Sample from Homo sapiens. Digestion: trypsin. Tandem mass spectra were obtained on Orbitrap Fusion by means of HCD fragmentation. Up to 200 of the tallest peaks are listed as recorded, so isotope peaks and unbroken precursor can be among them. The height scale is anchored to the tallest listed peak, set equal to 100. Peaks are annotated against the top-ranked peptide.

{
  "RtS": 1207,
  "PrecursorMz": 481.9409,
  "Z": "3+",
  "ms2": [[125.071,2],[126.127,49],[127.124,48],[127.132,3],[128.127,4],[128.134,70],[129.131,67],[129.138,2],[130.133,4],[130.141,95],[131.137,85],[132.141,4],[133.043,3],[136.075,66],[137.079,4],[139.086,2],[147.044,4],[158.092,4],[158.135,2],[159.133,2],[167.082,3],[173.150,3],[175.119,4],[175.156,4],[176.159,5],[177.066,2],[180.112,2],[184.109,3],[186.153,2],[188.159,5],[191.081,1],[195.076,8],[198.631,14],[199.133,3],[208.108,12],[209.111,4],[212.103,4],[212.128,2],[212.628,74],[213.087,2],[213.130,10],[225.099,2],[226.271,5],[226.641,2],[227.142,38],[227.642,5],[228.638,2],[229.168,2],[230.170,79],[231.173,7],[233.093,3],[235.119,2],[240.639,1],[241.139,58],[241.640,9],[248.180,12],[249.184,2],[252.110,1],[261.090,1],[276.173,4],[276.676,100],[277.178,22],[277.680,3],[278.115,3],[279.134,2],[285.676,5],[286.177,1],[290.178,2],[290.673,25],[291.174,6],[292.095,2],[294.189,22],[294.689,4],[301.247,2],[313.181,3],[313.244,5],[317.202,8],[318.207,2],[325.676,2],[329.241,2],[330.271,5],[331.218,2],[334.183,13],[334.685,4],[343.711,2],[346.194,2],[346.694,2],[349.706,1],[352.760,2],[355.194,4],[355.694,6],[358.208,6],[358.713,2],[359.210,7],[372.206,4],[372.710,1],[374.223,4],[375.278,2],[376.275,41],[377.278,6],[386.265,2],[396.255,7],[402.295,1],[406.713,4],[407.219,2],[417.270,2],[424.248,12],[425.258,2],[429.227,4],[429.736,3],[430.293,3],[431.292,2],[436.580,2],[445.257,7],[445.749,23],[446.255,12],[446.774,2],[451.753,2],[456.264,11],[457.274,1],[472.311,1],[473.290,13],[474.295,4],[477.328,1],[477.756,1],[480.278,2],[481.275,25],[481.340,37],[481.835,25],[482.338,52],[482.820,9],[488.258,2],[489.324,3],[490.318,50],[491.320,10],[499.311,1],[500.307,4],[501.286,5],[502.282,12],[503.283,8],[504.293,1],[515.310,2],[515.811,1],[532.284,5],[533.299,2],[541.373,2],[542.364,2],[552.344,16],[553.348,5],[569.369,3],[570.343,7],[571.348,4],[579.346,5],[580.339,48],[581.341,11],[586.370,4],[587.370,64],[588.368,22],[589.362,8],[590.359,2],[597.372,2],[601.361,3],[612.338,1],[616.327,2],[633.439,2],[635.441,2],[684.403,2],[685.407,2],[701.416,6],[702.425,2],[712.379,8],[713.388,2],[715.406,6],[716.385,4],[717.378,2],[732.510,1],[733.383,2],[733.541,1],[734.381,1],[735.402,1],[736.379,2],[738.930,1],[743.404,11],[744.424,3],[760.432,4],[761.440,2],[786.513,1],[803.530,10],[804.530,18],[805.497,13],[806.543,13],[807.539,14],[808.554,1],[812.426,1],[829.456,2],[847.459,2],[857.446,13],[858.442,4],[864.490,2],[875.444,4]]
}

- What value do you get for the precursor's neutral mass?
  First m/z − 1.00728, then × 3: 1442.801 Da.

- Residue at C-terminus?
  K (lysine).

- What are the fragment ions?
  [(376.275, "y1 +K(tmt)"), (490.318, "y2 +N"), (587.370, "y3 +P"), (294.189, "y3(2+)"), (701.416, "y4 +N"), (424.248, "b1 +(tmt)-H(cam)"), (212.628, "b1(2+)"), (241.139, "b2(2+) +G"), (580.339, "b3 +V"), (290.673, "b3(2+)"), (743.404, "b4 +Y"), (372.206, "b4(2+)"), (857.446, "b5 +N"), (429.227, "b5(2+)"), (477.756, "b6(2+) +P"), (472.311, "y2-H2O"), (473.290, "y2-NH3"), (570.343, "y3-NH3"), (285.676, "y3-NH3(2+)"), (396.255, "a1"), (552.344, "a3"), (715.406, "a4"), (829.456, "a5"), (184.109, "NP-CO internal"), (212.103, "NP internal"), (278.115, "YN internal"), (136.075, "imm Y"), (230.170, "whole tag"), (126.127, "reporter ion"), (127.124, "reporter ion"), (127.132, "reporter ion"), (128.127, "reporter ion"), (128.134, "reporter ion"), (129.131, "reporter ion"), (129.138, "reporter ion"), (130.133, "reporter ion"), (130.141, "reporter ion"), (131.137, "reporter ion"), (132.141, "reporter ion iso1"), (137.079, "imm Y iso1"), (213.130, "b1(2+) iso1"), (231.173, "whole tag iso1"), (241.640, "b2(2+) iso1"), (286.177, "y3-NH3(2+) iso1"), (291.174, "b3(2+) iso1"), (294.689, "y3(2+) iso1"), (372.710, "b4(2+) iso1"), (377.278, "y1 iso1"), (474.295, "y2-NH3 iso1"), (491.320, "y2 iso1"), (553.348, "a3 iso1"), (571.348, "y3-NH3 iso1"), (581.341, "b3 iso1"), (588.368, "y3 iso1"), (702.425, "y4 iso1"), (858.442, "b5 iso1")]

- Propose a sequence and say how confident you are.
  (tmt)-H(cam)GVYNPNK(tmt)
Probability correct: 0.90

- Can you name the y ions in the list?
  y1, y2, y3 and y4.

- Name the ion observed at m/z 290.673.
  The annotation at m/z 290.673 is b3(2+), which stands for the first 3 residues (HGV), charge 2+.